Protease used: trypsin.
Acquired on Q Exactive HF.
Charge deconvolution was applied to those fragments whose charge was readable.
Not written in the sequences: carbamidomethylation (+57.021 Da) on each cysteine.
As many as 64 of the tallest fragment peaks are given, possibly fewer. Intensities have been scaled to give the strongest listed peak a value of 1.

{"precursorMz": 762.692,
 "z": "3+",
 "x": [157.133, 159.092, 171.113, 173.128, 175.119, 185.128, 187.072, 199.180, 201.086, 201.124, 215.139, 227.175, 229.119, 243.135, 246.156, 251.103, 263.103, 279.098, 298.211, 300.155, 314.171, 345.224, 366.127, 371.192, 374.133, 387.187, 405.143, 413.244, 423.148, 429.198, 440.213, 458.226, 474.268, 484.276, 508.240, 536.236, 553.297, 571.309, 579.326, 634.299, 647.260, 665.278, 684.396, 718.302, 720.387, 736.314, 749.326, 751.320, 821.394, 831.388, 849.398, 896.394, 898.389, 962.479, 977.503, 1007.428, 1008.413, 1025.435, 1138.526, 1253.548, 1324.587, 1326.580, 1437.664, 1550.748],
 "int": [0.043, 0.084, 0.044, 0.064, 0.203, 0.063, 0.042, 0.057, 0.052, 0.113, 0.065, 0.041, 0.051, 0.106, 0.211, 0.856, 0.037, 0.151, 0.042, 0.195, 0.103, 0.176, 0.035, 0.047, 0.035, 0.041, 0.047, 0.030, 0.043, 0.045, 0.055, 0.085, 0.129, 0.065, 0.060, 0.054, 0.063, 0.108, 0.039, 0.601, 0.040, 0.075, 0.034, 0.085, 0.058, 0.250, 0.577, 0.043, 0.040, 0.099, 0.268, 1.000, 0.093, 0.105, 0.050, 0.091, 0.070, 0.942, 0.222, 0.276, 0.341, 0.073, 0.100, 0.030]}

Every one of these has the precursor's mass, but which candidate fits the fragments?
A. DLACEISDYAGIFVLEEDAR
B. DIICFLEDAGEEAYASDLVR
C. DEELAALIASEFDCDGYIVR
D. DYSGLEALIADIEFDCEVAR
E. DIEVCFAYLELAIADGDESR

D fits best. How many b and y ions does each candidate match? 4 for A, 2 for B, 1 for C, 21 for D and 2 for E.

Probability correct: 0.99
Identified fragments: 157.133 (int(AL-CO)) | 171.113 (int(GL)) | 175.119 (y1) | 185.128 (int(AL)) | 187.072 (int(AD)) | 199.180 (int(LI-CO)) | 201.086 (int(EA)) | 201.124 (int(DI-CO)) | 215.139 (int(LE-CO)) | 227.175 (int(LI)) | 229.119 (int(DI)) | 243.135 (int(LE)) | 246.156 (y2) | 251.103 (a2) | 263.103 (int(FD)) | 279.098 (b2) | 298.211 (int(ALI)) | 300.155 (int(GLE)) | 314.171 (int(LEA)) | 345.224 (y3) | 366.127 (b3) | 371.192 (int(GLEA)) | 387.187 (int(SGLE)) | 405.143 (b4-H2O) | 423.148 (b4) | 429.198 (int(ADIE)) | 474.268 (y4) | 508.240 (a5) | 536.236 (b5) | 634.299 (y5) | 665.278 (b6) | 718.302 (b7-H2O) | 736.314 (b7) | 749.326 (y6) | 831.388 (b8-H2O) | 849.398 (b8) | 896.394 (y7) | 962.479 (b9) | 1007.428 (y8-H2O) | 1008.413 (y8-NH3) | 1025.435 (y8) | 1138.526 (y9) | 1253.548 (y10) | 1324.587 (y11) | 1437.664 (y12) | 1550.748 (y13)